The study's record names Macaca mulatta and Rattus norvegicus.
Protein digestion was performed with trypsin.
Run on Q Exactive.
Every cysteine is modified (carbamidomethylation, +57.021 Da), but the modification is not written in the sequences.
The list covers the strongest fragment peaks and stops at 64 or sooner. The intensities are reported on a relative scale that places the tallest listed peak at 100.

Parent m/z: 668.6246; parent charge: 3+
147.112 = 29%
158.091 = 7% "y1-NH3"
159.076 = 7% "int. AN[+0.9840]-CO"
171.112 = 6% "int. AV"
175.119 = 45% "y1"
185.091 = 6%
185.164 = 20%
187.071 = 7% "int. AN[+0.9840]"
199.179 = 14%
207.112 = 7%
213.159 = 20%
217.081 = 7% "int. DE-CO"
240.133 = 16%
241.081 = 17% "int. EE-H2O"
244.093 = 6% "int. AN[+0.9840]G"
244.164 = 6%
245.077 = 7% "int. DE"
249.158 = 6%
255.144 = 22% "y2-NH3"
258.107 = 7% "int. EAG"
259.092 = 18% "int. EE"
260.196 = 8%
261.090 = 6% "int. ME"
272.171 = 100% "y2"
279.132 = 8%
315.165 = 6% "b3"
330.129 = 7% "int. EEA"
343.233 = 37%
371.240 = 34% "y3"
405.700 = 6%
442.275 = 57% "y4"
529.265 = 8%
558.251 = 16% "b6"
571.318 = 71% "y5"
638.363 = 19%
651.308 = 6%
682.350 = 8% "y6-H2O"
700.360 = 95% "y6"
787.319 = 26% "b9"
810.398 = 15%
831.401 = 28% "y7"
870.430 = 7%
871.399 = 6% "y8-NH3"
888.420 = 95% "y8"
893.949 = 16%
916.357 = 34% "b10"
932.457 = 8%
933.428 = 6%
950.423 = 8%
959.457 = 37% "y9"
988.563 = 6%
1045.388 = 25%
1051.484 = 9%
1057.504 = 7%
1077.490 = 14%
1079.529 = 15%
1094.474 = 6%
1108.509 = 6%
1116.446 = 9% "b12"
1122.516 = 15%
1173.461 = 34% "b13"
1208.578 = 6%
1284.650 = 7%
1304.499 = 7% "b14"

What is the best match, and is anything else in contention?
KAN[+0.9840]GGEGGDEEAGMEEAVPR (prob. 95%)

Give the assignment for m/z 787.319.
At m/z 787.319: b9, corresponding to the first 9 residues (KANGGEGGD), charge 1+.